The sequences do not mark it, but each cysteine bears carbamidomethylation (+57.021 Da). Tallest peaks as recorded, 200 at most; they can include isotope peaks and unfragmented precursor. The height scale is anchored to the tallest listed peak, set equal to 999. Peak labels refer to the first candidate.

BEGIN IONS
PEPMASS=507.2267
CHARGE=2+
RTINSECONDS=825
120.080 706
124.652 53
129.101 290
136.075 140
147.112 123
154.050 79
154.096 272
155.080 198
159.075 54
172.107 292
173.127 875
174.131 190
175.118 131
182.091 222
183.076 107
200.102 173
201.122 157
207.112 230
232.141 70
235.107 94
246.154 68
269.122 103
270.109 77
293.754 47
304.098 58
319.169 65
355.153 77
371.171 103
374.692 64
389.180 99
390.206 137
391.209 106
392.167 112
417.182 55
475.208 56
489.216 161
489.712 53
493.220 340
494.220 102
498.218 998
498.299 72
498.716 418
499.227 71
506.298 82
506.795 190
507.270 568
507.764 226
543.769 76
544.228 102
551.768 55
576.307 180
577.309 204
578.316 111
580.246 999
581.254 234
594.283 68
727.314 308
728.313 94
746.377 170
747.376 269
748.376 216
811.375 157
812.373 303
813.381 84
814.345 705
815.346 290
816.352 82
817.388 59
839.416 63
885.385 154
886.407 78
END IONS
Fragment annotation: y1+ (175.118); y2+ (232.141); y3+ (392.167); y4+ (493.220); y5+ (580.246); y6+ (727.314); y7+ (814.345); y8+ (885.385); b2+ (200.102); y4-H2O+ (475.208); y6-H2O++ (355.153); b2-H2O+ (182.091); b2-NH3+ (183.076); b3-H2O+ (269.122); b3-NH3+ (270.109); b4-NH3+ (417.182); a2+ (172.107); precursor-H2O++ (498.218); int(AS) (159.075); int(SF-CO) (207.112); int(SF) (235.107); imm(F) (120.080); y4+ M+1 (494.220); precursor-H2O++ M+1 (498.716); y5+ M+1 (581.254); y6+ M+1 (728.313); y7+ M+1 (815.346); y7+ M+2 (816.352)
Candidate: QASFSTCGR
Confidence: 99%
PTMs: only the fixed ones
Elemental formula: C40H64N14O15S
Calculated monoisotopic mass: 1012.4396 Da
Error: -0.8 ppm
Intensity explained: 52%
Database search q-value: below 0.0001
From protein: Polycomb protein mes-6 (mes-6, Q9GYS1)
Location: 422-430
Observed mass: 1012.439 Da

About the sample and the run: The sample was prepared from Caenorhabditis elegans. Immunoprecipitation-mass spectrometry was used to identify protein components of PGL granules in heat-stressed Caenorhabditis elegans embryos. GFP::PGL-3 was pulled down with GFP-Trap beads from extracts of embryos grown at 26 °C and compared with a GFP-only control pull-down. Conditions of this sample: material: embryos; treatment: heat stress (26 °C); extract: GFP-Trap immunoprecipitation. The enzyme used for digestion was trypsin. Setup: Orbitrap Exploris 480, HCD.